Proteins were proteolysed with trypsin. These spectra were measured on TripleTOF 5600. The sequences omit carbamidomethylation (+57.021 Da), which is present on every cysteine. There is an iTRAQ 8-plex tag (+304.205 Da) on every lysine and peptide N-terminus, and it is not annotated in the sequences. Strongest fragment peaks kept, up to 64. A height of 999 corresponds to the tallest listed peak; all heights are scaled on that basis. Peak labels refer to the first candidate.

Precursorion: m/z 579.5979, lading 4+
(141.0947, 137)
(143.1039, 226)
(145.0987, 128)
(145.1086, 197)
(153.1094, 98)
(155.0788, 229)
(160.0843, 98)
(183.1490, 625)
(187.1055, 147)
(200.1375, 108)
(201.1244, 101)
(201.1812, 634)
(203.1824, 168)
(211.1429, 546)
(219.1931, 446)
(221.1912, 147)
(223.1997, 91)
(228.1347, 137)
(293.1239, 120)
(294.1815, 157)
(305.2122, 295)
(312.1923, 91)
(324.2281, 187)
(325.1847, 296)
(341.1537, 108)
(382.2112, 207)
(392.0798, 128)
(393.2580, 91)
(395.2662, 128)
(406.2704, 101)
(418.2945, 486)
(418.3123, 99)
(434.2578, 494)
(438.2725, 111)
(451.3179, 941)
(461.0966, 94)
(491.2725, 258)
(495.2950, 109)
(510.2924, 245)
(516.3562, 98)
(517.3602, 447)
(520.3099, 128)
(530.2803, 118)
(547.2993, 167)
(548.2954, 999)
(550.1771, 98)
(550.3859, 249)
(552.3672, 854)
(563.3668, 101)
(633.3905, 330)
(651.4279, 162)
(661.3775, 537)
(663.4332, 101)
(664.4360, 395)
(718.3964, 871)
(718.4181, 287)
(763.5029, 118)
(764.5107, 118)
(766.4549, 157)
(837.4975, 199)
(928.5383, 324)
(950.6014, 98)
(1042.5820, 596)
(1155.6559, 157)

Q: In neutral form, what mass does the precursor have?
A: 2314.362 Da = 4 × (m/z − 1.00728).

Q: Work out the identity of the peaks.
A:
  451.3179 y1
  552.3672 y2
  651.4279 y3
  766.4549 y4
  837.4975 y5
  950.6014 y6
  434.2578 b1
  491.2725 b2
  548.2954 b3
  661.3775 b4
  718.3964 b5
  928.5383 b7
  1042.5820 b8
  1155.6559 b9
  530.2803 b3-18
  520.3099 a3
  183.1490 int(PL-28)
  200.1375 int(LN-28)
  201.1244 int(VT)
  211.1429 int(PL)
  228.1347 int(LN)
  324.2281 int(IPL)
  325.1847 int(PLN)
  395.2662 int(PLLA)
  438.2725 int(PLNI)
  510.2924 int(PLLAD)
  305.2122 whole tag

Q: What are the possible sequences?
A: EGGLGPLNIPLLADVTK (near certain, 99%)

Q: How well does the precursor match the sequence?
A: m/z calculated: 579.6003. Resulting error: -4.2 ppm.

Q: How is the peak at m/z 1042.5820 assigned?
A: The ion b8 gives the peak at m/z 1042.5820; it corresponds to the first 8 residues (EGGLGPLN), charge 1+.

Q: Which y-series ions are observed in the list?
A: y1, y2, y3, y4, y5 and y6.

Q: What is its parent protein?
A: Peroxiredoxin-2 (Prdx2, Q61171), residues 93 to 109.